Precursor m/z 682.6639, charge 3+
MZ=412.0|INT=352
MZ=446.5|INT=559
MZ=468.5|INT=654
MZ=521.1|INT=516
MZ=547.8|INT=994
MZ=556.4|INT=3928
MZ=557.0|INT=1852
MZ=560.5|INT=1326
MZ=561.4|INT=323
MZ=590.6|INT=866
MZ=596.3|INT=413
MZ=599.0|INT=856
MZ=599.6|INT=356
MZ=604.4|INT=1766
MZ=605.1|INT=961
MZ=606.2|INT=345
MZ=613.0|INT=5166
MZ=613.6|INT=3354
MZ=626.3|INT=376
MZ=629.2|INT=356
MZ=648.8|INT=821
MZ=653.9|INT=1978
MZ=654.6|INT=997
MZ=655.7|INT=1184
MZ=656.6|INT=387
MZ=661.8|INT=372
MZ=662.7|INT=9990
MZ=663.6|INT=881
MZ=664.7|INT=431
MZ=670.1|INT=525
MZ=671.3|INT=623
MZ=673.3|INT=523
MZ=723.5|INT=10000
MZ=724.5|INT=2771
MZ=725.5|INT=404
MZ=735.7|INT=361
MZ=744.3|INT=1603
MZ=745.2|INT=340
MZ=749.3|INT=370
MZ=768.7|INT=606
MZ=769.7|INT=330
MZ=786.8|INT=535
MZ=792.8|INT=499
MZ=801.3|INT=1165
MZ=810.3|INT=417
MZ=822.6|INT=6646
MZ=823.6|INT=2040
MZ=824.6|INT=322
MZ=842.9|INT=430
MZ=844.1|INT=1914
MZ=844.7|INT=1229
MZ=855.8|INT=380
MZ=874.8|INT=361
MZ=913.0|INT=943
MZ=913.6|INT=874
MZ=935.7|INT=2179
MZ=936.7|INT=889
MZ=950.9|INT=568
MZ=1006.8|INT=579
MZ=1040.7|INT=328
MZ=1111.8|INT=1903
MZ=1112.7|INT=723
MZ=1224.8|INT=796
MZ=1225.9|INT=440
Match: DLHLM(+15.99)NWNALVYNPDSK (confident, 99%)
Matched intensity: 63% | Cleavages seen: 6 of 16 | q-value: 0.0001 | Residues the ladder does not order: D1-N8, P14-K17
Annotated peaks: 412.0 y7(2+) | 446.5 y4 | 468.5 y8(2+) | 521.1 b8(2+) | 556.4 b9(2+) | 560.5 y5 | 561.4 y5 isotope | 613.0 b10(2+) | 662.7 b11(2+) | 723.5 y6 | 724.5 y6 isotope | 744.3 b12(2+) | 801.3 b13(2+) | 822.6 y7 | 823.6 y7 isotope | 935.7 y8 | 936.7 y8 isotope | 1006.8 y9 | 1040.7 b8 | 1111.8 b9 | 1112.7 b9 isotope | 1224.8 b10 | 1225.9 b10 isotope

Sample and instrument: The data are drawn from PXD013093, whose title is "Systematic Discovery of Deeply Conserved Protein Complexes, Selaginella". The sample was obtained from Selaginella moellendorffii. The sample: run type: fraction series; material: green tissue; extract: native protein extract, size exclusion chromatography; fraction: SEC fraction 26. The proteins underwent trypsin digestion. What were the spectra measured on? Orbitrap Fusion Lumos. Fragment m/z values are accurate only to about 0.5.